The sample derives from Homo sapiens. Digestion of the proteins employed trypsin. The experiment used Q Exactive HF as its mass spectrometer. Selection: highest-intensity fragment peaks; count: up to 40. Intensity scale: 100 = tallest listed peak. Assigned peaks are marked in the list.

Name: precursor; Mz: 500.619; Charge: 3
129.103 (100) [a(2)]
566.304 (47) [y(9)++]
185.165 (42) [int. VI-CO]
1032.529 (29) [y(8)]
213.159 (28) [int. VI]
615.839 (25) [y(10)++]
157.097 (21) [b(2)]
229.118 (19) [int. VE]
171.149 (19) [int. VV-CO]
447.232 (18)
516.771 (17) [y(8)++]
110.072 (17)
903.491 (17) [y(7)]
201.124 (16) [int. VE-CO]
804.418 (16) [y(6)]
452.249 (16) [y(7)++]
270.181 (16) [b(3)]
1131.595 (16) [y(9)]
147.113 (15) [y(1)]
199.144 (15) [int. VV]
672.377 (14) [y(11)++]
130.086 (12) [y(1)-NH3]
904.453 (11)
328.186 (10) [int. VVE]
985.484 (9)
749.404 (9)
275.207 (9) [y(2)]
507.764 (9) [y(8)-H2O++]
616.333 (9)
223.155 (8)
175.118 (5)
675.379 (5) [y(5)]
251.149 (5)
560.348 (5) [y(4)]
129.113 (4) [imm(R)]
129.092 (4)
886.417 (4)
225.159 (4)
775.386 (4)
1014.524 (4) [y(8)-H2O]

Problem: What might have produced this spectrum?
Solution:
1. GVIVVEVEDREKK | 99%

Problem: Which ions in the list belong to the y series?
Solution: y1, y2, y4, y5, y6, y7, y8, y9, y10 and y11.

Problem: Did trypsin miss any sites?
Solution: Yes, 2; the enzyme did not cut after R10 and K12.